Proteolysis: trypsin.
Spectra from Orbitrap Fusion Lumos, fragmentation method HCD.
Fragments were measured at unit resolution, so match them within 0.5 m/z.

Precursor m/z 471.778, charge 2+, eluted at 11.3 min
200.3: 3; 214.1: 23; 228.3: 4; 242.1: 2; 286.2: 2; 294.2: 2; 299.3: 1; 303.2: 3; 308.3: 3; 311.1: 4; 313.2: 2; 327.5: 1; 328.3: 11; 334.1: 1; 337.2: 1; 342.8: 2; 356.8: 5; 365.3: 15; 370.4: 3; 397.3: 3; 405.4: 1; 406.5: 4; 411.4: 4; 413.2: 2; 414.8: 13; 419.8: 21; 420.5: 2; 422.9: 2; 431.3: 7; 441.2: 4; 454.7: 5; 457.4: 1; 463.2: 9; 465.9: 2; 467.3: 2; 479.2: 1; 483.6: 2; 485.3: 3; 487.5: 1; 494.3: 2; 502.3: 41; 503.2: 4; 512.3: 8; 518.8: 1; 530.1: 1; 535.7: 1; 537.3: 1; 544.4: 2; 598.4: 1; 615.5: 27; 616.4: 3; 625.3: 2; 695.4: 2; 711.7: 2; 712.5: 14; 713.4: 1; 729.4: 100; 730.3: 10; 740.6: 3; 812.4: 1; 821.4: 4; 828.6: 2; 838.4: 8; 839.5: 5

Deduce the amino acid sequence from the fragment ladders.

For the precursor at m/z 471.778 in charge state 2+, the neutral mass is 941.541 Da.

Stepping through the y ions from the C-terminus, beginning from water plus a proton (19.018):
y2 303.2: +284.2 = a gap that could be F + H, or H + M(+15.99), or K/Q + R
y3 431.3: +128.1 = K/Q
y4 502.3: +71.0 = A
y5 615.5: +113.2 = L/I
y6 729.4: +113.9 = N
y7 828.6: +99.2 = V
From the last y ion to the intact peptide (MH+): 113.9 = N

b ladder as read from the N-terminus, with a proton (1.007) as the base:
b2 214.1: +213.1 = a gap that could be G + R, or N + V
b3 328.3: +114.2 = N
b4 441.2: +112.9 = L/I
b5 512.3: +71.1 = A
(MH+ - H2O) less the final b ion: 412.2 = an unresolved gap

The steps fix NVNLA(K/Q)<gap 284.2>, where a mass stands for residues that they leave open. Mass does not tell L from I, so L stands for either.

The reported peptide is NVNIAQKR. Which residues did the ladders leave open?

- KR: calculated 284.196, observed 284.2
Total: 941.541 Da calculated, 941.541 Da from the precursor.

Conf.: 0.99
Labelled peaks:
303.2 y2 +KR
431.3 y3 +Q
502.3 y4 +A
615.5 y5 +I
308.3 y5^2
729.4 y6 +N
365.3 y6^2
828.6 y7 +V
414.8 y7^2
214.1 b2 +NV
328.3 b3 +N
441.2 b4 +I
512.3 b5 +A
485.3 y4-NH3
712.5 y6-NH3
311.1 b3-NH3
494.3 b5-H2O
503.2 y4+i
616.4 y5+i
713.4 y6-NH3+i
730.3 y6+i